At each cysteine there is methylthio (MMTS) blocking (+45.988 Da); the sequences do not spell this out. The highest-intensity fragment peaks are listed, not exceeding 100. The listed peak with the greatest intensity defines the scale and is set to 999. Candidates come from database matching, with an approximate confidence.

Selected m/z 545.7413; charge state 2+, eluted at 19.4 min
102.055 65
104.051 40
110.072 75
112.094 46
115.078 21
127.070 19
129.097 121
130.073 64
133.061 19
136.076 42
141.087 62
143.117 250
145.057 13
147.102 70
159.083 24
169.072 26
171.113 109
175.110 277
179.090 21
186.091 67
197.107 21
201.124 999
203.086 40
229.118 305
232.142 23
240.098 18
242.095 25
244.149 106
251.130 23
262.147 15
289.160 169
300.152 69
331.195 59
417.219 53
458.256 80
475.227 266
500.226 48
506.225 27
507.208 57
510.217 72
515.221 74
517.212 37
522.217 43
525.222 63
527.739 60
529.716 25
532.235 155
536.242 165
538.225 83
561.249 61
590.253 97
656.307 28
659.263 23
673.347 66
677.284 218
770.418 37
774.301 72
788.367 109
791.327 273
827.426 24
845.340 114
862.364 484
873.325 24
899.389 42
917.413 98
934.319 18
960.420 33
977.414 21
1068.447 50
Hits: {"DIANSDGENR": 0.99}
Modifications: none | Calculated mass: 1089.4687 Da | Explained intensity: 48% | Backbone bonds with an ion: 6 of 9 | Species: Gallus gallus | Residues the ladder does not order: D1-I2, G7-E8, N9-R10
Fragment matches: 102.06 [E immonium], 201.12 [a2], 229.12 [b2], 289.16 [y2], 300.15 [b3], 475.23 [y4], 590.25 [y5], 677.28 [y6], 774.30 [y7-NH3], 791.33 [y7], 845.34 [y8-NH3], 862.36 [y8]

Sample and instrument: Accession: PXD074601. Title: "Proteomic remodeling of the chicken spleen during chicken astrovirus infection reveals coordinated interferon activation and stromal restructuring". Species sampled: Gallus gallus. Sample details: strain: specific-pathogen-free White Leghorn; material: spleen; time: 4 days post-infection. Peptides were generated by digestion with trypsin. Recorded on Q Exactive.